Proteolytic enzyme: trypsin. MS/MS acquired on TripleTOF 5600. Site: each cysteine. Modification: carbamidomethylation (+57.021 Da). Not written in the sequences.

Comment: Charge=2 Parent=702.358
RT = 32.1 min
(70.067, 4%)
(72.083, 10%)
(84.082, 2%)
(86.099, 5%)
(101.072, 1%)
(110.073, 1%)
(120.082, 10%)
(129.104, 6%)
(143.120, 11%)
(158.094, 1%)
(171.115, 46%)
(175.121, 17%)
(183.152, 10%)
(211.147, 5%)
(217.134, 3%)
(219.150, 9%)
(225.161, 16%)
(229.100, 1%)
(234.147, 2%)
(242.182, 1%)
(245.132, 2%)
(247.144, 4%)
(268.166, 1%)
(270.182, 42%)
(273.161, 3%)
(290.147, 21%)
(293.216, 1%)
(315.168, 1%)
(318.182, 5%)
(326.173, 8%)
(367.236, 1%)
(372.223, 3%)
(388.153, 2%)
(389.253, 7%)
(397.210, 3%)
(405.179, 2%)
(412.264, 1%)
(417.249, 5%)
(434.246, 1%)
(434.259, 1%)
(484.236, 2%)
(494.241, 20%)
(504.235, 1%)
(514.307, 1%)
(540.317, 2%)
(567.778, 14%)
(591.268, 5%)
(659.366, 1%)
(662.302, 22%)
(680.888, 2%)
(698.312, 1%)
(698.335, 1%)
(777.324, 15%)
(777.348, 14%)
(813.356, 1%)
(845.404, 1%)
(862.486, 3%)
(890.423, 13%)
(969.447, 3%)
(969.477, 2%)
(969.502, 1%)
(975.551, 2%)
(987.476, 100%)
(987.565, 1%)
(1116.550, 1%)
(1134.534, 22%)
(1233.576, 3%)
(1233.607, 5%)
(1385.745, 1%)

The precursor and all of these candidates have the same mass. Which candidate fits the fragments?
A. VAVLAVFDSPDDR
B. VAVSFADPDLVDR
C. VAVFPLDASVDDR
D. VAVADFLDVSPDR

C

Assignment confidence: 99%
Interpreted peaks:
- 70.067: imm P
- 72.083: imm V
- 86.099: imm L/I
- 120.082: imm F
- 143.120: a2
- 158.094: y1-NH3
- 171.115: b2
- 175.121: y1
- 219.150: int. VF-CO
- 242.182: a3
- 247.144: int. VF
- 270.182: b3
- 290.147: y2
- 318.182: int. AVF
- 326.173: int. PLD
- 388.153: y3-NH3
- 389.253: a4
- 397.210: int. PLDA
- 405.179: y3
- 417.249: b4
- 494.241: y9(2+)
- 504.235: y4
- 514.307: b5
- 567.778: y10(2+)
- 591.268: y5
- 662.302: y6
- 777.348: y7
- 890.423: y8
- 969.477: y9-H2O
- 987.476: y9
- 1116.550: y10-H2O
- 1134.534: y10
- 1233.607: y11